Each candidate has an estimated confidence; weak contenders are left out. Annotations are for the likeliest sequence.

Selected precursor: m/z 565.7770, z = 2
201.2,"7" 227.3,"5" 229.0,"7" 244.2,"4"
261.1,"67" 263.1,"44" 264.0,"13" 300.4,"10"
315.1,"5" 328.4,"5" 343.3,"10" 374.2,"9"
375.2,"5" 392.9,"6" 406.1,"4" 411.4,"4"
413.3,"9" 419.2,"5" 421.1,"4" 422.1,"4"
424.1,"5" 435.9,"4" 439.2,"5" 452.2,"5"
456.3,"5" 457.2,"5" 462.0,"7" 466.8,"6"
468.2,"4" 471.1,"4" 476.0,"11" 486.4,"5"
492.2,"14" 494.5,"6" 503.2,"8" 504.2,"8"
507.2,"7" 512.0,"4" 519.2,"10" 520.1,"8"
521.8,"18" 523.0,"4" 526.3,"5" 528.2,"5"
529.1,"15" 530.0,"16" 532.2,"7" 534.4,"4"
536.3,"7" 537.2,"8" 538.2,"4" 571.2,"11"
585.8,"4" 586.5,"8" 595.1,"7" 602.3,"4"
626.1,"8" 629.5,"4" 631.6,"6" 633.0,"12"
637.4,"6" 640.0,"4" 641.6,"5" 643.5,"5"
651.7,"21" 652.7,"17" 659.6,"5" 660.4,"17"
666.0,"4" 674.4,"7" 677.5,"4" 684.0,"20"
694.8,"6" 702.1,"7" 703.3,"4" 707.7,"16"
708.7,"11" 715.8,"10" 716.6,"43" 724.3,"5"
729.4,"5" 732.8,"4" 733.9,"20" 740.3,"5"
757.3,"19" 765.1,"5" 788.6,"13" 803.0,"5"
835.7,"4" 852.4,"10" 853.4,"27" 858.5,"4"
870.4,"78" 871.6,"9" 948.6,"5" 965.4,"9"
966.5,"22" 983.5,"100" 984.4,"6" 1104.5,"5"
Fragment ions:
| m/z | ion |
|---|---|
| 261.1 | y2 +LE |
| 374.2 | y3 +I |
| 674.4 | y5 +NW |
| 571.2 | b6 |
| 757.3 | b7 +W |
| 870.4 | b8 +I |
| 983.5 | b9 +L |
| 439.2 | b5-H2O |
| 740.3 | b7-NH3 |
| 852.4 | b8-H2O |
| 853.4 | b8-NH3 |
| 965.4 | b9-H2O |
| 966.5 | b9-NH3 |
| 315.1 | a4 |
| 871.6 | b8 iso1 |
| 984.4 | b9 iso1 |
Best candidate: DAGVNNWILE
Confidence: 99%
Modifications: none | Calculated monoisotopic mass: 1129.5404 Da | Matched intensity: 36% | Neutral mass: 1129.539 Da | Order not shown by the fragments: D1-N5

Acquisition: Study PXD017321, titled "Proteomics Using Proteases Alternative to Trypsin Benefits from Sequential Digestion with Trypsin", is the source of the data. Sample organism: Schizosaccharomyces pombe OY26. The sample: strain: oy26; material: whole cell lysate; extract: in-gel digest with AspN. Proteolytic enzyme: Asp-N. Acquisition details: instrument LTQ Orbitrap Elite, fragmentation CID. Low-resolution MS/MS; allow 0.5 m/z on fragment masses.